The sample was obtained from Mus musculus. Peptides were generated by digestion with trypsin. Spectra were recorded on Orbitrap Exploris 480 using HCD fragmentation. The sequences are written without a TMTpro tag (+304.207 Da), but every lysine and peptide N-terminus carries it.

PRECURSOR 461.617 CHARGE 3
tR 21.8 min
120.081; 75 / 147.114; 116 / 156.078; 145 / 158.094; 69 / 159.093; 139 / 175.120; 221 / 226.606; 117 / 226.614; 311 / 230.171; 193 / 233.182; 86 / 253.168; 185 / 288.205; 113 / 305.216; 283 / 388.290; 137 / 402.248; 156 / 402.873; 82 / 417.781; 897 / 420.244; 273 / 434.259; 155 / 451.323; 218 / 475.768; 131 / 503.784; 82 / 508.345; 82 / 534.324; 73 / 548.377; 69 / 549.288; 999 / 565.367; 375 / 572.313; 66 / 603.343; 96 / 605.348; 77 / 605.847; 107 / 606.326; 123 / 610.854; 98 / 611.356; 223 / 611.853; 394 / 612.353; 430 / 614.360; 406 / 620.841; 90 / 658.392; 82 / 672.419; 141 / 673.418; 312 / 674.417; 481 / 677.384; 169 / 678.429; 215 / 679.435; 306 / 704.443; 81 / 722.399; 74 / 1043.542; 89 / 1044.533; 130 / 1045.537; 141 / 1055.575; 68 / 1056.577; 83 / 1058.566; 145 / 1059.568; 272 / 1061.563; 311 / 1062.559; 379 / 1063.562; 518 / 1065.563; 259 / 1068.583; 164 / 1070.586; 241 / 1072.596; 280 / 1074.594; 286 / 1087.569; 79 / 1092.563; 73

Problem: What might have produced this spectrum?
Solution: {"EDLRGGK": 0.95}

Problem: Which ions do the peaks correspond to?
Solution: {"305.216": "intact tag", "417.781": "y5++", "434.259": "b1", "451.323": "y1", "508.345": "y2", "549.288": "b2", "565.367": "y3", "704.443": "y4-NH3"}

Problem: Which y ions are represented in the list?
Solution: y1, y2, y3 and y5.

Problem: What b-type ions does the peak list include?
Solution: b1 and b2.